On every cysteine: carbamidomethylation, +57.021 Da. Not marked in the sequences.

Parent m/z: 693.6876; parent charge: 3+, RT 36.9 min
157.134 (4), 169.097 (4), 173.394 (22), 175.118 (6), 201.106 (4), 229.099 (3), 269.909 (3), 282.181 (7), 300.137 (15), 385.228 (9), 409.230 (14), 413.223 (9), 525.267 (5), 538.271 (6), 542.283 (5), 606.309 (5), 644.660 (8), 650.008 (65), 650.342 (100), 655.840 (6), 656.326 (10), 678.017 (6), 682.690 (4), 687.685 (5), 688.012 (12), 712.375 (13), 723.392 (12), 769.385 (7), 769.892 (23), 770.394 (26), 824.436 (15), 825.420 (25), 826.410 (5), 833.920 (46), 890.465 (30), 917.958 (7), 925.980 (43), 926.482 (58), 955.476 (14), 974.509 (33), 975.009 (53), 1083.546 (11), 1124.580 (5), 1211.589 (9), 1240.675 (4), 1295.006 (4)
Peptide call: MPAIQDLVQQMTGKEPHR
Probability: 0.99
Chemical formula: C88H147N27O27S2
Cleavages seen: 15 of 17
Precursor neutral mass: 2078.041 Da
Matched peaks:
| m/z | ion |
|---|---|
| 169.097 | internal PA |
| 175.118 | y1 |
| 201.106 | a2 |
| 229.099 | b2 |
| 282.181 | internal PAI |
| 300.137 | b3 |
| 385.228 | a4 |
| 409.230 | y3 |
| 413.223 | b4 |
| 525.267 | internal PAIQD |
| 538.271 | y4 |
| 606.309 | y10²⁺ |
| 650.008 | y17³⁺ |
| 650.342 | y17³⁺ iso1 |
| 655.840 | y11²⁺ |
| 687.685 | parent-H2O³⁺ |
| 688.012 | parent-NH3³⁺ |
| 712.375 | y12²⁺ |
| 723.392 | y6 |
| 769.385 | b7 |
| 769.892 | y13²⁺ |
| 770.394 | y13²⁺ iso1 |
| 824.436 | y7 |
| 825.420 | y14-NH3²⁺ |
| 833.920 | y14²⁺ |
| 890.465 | y15²⁺ |
| 925.980 | y16²⁺ |
| 926.482 | y16²⁺ iso1 |
| 955.476 | y8 |
| 974.509 | y17²⁺ |
| 975.009 | y17²⁺ iso1 |
| 1083.546 | y9 |
| 1124.580 | b10 |
| 1211.589 | y10 |

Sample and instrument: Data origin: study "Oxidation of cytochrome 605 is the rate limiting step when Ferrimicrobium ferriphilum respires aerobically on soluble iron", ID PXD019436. The sample was sourced from Ferrimicrobium acidiphilum DSM 19497. The sample: run type: fraction series; strain: DSM 19497; material: cells; fraction: basic reverse phase fraction 05. Enzyme used for proteolysis: trypsin. Instrument: Orbitrap Fusion (fragmentation by HCD).